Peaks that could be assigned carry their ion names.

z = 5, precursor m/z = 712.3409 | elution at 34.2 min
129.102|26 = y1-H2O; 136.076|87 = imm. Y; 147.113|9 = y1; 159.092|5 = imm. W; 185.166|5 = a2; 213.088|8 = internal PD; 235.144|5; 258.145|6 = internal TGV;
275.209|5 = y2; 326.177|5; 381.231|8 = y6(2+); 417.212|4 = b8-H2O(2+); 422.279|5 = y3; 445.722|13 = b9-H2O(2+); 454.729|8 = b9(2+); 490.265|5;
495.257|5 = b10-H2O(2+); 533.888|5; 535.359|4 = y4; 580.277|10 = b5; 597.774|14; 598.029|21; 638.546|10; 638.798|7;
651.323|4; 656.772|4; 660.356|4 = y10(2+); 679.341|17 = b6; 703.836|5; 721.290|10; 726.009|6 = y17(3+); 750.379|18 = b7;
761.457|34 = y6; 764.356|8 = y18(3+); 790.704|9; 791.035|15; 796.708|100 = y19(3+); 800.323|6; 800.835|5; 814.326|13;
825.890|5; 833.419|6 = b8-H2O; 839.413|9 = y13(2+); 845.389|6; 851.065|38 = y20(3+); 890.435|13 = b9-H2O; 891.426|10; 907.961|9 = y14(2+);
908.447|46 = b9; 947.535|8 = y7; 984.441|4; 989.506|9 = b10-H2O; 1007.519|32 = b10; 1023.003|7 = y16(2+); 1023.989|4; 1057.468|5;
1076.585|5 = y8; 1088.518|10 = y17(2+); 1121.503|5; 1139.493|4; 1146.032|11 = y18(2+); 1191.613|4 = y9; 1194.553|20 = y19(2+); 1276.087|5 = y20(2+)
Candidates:
1. LVDHDVATGVYPDMTEHGWDKDEWPELFKK (confidence 0.99)
PTMs: none
Monoisotopic mass: 3556.6609 Da
Precursor mass error: +2.0 ppm
Taxon: Cellulophaga lytica
Precursor neutral mass: 3556.668 Da

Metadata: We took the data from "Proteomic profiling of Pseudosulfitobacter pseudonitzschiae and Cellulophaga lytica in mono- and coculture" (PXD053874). Organisms in this study: Cellulophaga lytica and Pseudosulfitobacter pseudonitzschiae. Recorded for this sample: material: cells from agar colonies; medium: RMAR agar (1.2% agar). Enzymatic digestion was performed using trypsin. Acquisition: HCD on Orbitrap Exploris 480.